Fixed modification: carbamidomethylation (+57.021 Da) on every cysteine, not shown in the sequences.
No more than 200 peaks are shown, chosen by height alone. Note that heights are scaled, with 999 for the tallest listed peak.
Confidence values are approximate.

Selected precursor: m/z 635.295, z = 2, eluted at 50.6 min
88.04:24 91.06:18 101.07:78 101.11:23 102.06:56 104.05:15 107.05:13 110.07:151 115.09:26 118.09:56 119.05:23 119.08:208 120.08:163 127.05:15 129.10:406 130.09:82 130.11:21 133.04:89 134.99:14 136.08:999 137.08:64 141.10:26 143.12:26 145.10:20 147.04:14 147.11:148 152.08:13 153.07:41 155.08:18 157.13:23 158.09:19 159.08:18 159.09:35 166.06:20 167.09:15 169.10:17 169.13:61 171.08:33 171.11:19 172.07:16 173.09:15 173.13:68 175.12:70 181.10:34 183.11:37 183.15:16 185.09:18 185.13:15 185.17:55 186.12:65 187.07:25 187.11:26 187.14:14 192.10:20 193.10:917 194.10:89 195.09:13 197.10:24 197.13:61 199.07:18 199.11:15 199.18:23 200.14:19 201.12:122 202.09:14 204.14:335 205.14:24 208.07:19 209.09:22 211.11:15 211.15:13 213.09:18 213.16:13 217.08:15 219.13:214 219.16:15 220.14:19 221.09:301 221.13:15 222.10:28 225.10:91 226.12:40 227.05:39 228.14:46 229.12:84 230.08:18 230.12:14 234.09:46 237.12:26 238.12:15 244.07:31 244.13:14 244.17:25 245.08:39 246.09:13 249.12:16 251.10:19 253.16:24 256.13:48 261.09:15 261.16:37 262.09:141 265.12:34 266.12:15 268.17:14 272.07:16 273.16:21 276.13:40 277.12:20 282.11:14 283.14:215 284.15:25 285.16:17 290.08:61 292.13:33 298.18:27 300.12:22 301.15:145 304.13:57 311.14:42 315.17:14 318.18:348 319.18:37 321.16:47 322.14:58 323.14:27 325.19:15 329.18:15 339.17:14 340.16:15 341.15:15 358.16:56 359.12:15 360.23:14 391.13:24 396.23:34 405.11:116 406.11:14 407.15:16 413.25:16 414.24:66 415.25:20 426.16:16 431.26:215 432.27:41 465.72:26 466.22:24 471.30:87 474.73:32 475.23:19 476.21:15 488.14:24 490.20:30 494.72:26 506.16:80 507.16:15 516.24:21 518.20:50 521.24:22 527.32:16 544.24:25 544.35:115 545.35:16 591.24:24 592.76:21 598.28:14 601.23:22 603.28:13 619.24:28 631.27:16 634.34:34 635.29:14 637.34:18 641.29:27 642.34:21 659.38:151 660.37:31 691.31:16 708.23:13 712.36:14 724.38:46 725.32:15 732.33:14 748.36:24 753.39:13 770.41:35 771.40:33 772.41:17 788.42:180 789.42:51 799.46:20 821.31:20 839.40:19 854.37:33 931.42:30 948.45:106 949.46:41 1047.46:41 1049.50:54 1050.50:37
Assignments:
Imm-D 88.04
Imm-K 101.11
Imm-E 102.06
y(1)-H2O 129.10
y(1)-NH3 130.09
y(1)-H2O M+1 130.11
Imm-C(cam) 133.04
Imm-Y 136.08
Imm-Y M+1 137.08
y(1) 147.11
int(NG) 172.07
y(2)-H2O 186.12
y(2)-NH3 187.11
a(2) 193.10
a(2) M+1 194.10
int(LN-CO) 200.14
int(DI-CO) 201.12
y(2) 204.14
y(2) M+1 205.14
int(ED-CO) 217.08
b(2) 221.09
b(2) M+1 222.10
int(LN) 228.14
int(DI) 229.12
int(TC-CO) 234.09
int(YT-CO) 237.12
int(TC-H2O) 244.07
int(ED) 245.08
int(TC) 262.09
int(YT) 265.12
int(CE-H2O) 272.07
int(LNG) 285.16
int(CE) 290.08
y(3)-NH3 301.15
b(3)-H2O 304.13
y(3) 318.18
y(3) M+1 319.18
b(3) 322.14
int(EDI) 358.16
int(TCE) 391.13
int(CED) 405.11
int(CED) M+1 406.11
y(4)-H2O 413.25
y(4)-NH3 414.24
y(4) 431.26
y(4) M+1 432.27
y(8)-H2O²⁺ 465.72
y(8)-H2O²⁺ M+1 466.22
y(8)²⁺ 474.73
y(8)²⁺ M+1 475.23
int(TCED) 506.16
int(TCED) M+1 507.16
y(9)-H2O²⁺ 516.24
int(CEDI) 518.20
y(5)-NH3 527.32
y(5) 544.35
y(5) M+1 545.35
y(6)-NH3 642.34
y(6) 659.38
y(6) M+1 660.37
b(6)-H2O 708.23
y(7)-H2O 770.41
y(7) 788.42
y(7) M+1 789.42
b(7)-H2O 821.31
y(8)-NH3 931.42
y(8) 948.45
y(8) M+1 949.46
y(9) 1049.50
y(9) M+1 1050.50
First choice: GYTCEDILNGK
Conf.: confident
Not ruled out: n/a
Modified residues: only the fixed ones; Monoisotopic mass: 1268.5707 Da; Species: Kuenenia stuttgartiensis; Precursor neutral mass: 1268.575 Da; Order taken from the database: G1-Y2

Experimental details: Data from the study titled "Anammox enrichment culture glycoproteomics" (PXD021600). Organisms in this study: Candidatus Kuenenia stuttgartensis and Candidatus Brocadia sapporoensis. Cleaved with trypsin. Instrument and fragmentation method: Q Exactive, HCD.